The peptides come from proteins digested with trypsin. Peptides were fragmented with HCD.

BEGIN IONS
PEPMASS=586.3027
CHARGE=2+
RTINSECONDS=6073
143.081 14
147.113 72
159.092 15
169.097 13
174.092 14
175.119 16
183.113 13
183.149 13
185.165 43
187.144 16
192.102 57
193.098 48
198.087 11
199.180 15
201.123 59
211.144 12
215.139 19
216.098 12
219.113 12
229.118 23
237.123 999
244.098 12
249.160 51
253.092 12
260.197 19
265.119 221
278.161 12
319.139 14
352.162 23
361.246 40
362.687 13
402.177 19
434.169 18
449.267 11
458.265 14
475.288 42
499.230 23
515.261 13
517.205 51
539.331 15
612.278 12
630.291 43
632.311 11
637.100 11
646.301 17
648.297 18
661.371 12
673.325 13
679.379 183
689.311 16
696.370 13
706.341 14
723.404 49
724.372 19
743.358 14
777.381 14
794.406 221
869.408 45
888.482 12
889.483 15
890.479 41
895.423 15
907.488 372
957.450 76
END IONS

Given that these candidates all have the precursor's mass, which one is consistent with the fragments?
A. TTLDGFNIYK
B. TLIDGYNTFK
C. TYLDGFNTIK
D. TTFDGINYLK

C
The number of matched b and y ions is 1 for A, 4 for B, 8 for C and 2 for D.

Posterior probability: 99%
Marked peaks: 147.113 y1, 187.144 int(TI-CO), 198.087 int(NT-H2O), 201.123 int(LD-CO), 215.139 int(TI), 216.098 int(NT), 229.118 int(LD), 237.123 a2, 260.197 y2, 265.119 b2, 319.139 int(GFN), 361.246 y3, 434.169 int(DGFN), 458.265 y4-NH3, 475.288 y4, 661.371 y6-H2O, 679.379 y6, 777.381 y7-NH3, 794.406 y7, 889.483 y8-H2O, 907.488 y8